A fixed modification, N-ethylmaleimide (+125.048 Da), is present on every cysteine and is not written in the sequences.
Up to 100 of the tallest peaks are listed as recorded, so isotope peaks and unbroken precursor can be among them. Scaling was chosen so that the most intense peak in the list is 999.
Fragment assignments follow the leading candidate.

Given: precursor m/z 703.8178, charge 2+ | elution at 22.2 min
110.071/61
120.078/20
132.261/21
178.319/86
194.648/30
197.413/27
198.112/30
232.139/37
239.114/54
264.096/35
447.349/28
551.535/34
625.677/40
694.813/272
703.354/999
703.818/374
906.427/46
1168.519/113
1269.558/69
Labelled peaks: precursor(2+) (703.818) | precursor-H2O(2+) (694.813) | y11 (1168.519) | y12 (1269.558) | imm H (110.071) | b2 (239.114) | y9 (906.427) | y2 (232.139) | imm F (120.078)
Likeliest peptide: HTFDSAVQSSDGR (90%)
Formula: C57H87N19O23
Error: -0.8 ppm
Share of listed intensity explained: 44%
Bonds covered: 4 of 12
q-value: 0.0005
Precursor neutral mass: 1405.621 Da
Residues the ladder does not order: F3-D4, S5-D11, G12-R13

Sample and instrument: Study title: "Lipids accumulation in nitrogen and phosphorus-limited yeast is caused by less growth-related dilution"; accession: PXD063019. Species listed for the study: Yarrowia lipolytica and Rhodotorula toruloides. Recorded for this sample: strain: IFO0880; material: cells; method: label-free data-dependent acquisition, Orbitrap Fusion Lumos. Protease for the digest: trypsin. Fragmentation used: HCD.